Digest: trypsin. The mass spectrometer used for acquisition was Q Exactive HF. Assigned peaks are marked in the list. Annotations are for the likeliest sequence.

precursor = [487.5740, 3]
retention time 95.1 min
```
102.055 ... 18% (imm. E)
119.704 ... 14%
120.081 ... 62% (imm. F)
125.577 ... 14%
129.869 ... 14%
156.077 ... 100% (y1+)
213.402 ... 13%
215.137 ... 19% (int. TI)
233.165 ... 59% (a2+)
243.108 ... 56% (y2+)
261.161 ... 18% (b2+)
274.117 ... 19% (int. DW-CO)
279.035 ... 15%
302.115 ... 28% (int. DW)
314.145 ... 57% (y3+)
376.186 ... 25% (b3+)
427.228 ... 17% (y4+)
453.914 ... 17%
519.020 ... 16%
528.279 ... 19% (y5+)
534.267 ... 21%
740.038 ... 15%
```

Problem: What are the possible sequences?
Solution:
* FIDWIEETIASH (99%)

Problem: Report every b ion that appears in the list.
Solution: b2 and b3.

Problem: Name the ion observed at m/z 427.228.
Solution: The ion at m/z 427.228 is y4+, corresponding to the last 4 residues (IASH), charge 1+.